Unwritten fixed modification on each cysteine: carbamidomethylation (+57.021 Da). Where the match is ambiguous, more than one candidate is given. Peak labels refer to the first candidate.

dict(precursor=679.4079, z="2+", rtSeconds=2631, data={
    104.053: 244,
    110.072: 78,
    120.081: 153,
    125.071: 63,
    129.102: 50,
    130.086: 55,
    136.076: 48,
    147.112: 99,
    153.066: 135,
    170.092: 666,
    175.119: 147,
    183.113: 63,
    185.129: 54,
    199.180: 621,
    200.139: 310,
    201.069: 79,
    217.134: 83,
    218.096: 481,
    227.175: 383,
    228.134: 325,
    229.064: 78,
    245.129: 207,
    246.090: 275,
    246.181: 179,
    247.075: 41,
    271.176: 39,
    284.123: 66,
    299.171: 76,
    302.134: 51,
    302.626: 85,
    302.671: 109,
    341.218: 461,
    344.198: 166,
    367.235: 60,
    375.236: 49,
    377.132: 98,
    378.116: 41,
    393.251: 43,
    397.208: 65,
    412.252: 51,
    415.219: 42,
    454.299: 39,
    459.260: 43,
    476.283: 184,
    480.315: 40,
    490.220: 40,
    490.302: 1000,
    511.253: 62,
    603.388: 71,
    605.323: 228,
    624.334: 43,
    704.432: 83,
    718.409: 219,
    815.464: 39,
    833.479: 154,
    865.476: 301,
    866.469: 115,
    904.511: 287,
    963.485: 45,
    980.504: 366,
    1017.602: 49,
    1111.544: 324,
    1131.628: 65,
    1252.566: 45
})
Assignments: {"147.112": "y1", "246.181": "y2", "393.251": "y3", "490.302": "y4", "603.388": "y5", "704.432": "y6", "833.479": "y7", "904.511": "y8", "1017.602": "y9", "1131.628": "y10", "227.175": "b2", "341.218": "b3", "454.299": "b4", "129.102": "y1-H2O", "130.086": "y1-NH3", "815.464": "y7-H2O", "199.180": "a2", "284.123": "internal AET-H2O", "299.171": "internal NLA", "302.134": "internal AET", "344.198": "internal PFV", "412.252": "internal LNLA", "415.219": "internal LAET", "459.260": "internal TIPF", "120.081": "imm(F)"}
Proposed sequence: LLNLAETIPFVK [firm]
Modifications: none
Mass error: -0.3 ppm
Cleavages seen: 10 of 11
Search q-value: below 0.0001
Protein match: long-chain-fatty-acid--CoA ligase (EmuJ_000078800, A0A087VXW2)
Taxon: Echinococcus multilocularis
Precursor neutral mass: 1356.801 Da
Order not fixed by the main ion series: none
Likely also present: NMMDFLETSLR [z=2] - y1 175.119, b2 246.090, y3 375.236, b3 377.132, y4 476.283, y5 605.323, y6 718.409, y7 865.476, y8 980.504, y9 1111.544

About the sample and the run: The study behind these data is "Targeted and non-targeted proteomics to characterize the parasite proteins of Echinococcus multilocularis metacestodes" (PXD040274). The biological material was derived from Echinococcus multilocularis. Recorded for this sample: material: metacestode vesicle tissue; method: nanoLC C18, Q Exactive, data-dependent label-free. Enzyme: trypsin. Dissociation method: HCD.